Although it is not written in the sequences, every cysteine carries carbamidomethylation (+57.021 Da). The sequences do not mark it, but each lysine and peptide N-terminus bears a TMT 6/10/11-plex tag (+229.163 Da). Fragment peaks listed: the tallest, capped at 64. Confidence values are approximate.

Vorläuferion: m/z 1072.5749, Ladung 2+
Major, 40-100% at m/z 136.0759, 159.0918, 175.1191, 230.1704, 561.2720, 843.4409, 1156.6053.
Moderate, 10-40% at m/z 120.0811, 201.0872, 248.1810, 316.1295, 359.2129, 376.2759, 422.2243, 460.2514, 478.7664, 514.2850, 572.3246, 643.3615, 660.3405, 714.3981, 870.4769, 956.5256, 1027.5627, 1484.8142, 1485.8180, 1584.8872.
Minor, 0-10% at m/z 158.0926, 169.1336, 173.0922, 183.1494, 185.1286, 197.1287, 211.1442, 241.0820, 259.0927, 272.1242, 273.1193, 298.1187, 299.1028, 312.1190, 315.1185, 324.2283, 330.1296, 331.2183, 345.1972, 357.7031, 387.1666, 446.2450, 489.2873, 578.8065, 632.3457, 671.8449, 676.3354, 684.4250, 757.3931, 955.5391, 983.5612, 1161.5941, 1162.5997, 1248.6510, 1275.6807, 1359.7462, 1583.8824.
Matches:
1. ESDVPIIMLTALGDVADR: very high, 99%
Modified residues: only the fixed ones | Elemental formula: C90[13C]4H159N22[15N]O31S | Theoretical neutral mass: 2143.1398 Da | Error: -2.1 ppm | Bond coverage: 9 of 17 | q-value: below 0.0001 | Residues the ladder does not order: M8-D14, V15-D17
Annotated peaks:
158.09 → y1-NH3
175.12 → y1
230.17 → whole tag
272.12 → int. GDV
273.12 → y2-NH3
324.23 → int. PII
331.22 → a1
359.21 → b1
446.25 → b2
460.25 → y4
561.27 → b3
632.35 → a4
660.34 → b4
757.39 → b5
870.48 → b6
983.56 → b7
1161.59 → y11
1162.60 → y11 isotope
1484.81 → y14
1485.82 → y14 isotope
1583.88 → y15
1584.89 → y15 isotope

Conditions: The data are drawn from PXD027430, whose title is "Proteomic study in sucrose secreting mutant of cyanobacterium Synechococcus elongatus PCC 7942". Sample origin: Synechococcus elongatus PCC 7942 = FACHB-805. Proteomic analysis of a Synechococcus elongatus PCC 7942 strain engineered for inducible sucrose secretion, to see how sucrose export changes the proteome. Samples were TMT-labelled and pooled, so the single run holds several conditions mixed together. Recorded for this sample: strain: PCC 7942. enzyme=trypsin. Instrument used: Q Exactive HF.